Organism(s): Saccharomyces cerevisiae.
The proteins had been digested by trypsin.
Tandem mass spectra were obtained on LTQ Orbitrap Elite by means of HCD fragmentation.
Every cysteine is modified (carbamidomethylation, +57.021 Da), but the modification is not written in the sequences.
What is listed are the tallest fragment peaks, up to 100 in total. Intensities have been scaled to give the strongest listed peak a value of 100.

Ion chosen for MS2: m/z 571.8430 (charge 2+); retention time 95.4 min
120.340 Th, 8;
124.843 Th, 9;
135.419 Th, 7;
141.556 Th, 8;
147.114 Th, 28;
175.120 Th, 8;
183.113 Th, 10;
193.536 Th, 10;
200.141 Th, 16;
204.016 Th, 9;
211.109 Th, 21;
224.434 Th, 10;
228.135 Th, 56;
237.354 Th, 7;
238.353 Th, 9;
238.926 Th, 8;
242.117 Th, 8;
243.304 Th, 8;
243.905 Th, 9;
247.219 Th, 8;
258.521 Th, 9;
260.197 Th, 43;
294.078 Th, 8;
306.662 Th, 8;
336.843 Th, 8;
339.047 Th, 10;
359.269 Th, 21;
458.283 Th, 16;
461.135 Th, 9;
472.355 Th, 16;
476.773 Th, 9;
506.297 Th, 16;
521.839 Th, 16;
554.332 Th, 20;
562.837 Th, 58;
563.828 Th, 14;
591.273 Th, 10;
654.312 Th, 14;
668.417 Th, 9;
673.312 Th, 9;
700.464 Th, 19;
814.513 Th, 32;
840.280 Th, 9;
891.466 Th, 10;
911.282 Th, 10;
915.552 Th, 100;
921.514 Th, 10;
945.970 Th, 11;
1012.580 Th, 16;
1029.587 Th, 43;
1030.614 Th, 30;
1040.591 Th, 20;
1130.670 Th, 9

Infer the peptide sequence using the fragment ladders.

Precursor record: m/z 571.8430 | charge 2+ | neutral mass 1141.671 Da.

The y ladder begins at 19.018 (water plus a proton) and is read from the C-terminus:
y1 147.114: +128.096 = K
y2 260.197: +113.083 = L/I
y3 359.269: +99.072 = V
y4 472.355: +113.086 = L/I
y 700.464: +228.109 = maybe D + L/I, or E + V, or M + P; order not shown
y 814.513: +114.049 = N
y 915.552: +101.039 = T
y 1029.587: +114.035 = N
Last y ion to whole peptide (MH+): 113.09 = L/I

Result: LNTN[228.109]LVLK, incomplete where a mass is shown. Leu and Ile weigh the same, so both are written L.

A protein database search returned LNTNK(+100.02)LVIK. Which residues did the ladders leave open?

228.109: K(+100.02), 228.111 by calculation
The whole peptide comes to 1141.671 Da, against 1141.671 measured.

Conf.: 99%
Peak annotations:
y1	147.114
y2	260.197
y3	359.269
y4	472.355
y5	700.464
y6	814.513
y7	915.552
y7^2+	458.283
y8	1029.587
b2	228.135
y8-17	1012.580
y8-18^2+	506.297
b2-17	211.109
b5-17	654.312
a2	200.141
precursor-18^2+	562.837